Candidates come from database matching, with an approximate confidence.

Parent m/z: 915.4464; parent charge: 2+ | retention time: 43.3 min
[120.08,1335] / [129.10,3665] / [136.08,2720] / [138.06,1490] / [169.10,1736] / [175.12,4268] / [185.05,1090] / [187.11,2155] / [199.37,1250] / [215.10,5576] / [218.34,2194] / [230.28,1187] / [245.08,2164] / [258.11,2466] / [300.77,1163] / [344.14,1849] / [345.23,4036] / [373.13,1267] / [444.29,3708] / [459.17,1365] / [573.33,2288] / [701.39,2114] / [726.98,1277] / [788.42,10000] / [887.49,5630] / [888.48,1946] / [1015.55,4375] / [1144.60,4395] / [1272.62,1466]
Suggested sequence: VDVDEQEQVSQEVGIR
Probability: 0.99
Mods: none | Error: -1.1 ppm | Matched intensity: 72% | Backbone bonds with an ion: 10 of 15
Marked peaks: 788.42 [y7] | 887.49 [y8] | 215.10 [b2] | 1144.60 [y10] | 1015.55 [y9] | 175.12 [y1] | 345.23 [y3] | 444.29 [y4] | 258.11 [internal-EQ] | 573.33 [y5] | 245.08 [internal-DE] | 187.11 [a2] | 701.39 [y6] | 344.14 [internal-VDE] | 459.17 [internal-DVDE] | 373.13 [internal-DEQ]

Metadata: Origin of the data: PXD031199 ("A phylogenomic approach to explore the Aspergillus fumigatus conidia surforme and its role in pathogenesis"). Conditions of this sample: material: conidial surface peptides (trypsin shaving); medium: potato dextrose agar. Cleaved with trypsin. Measured on Q Exactive HF.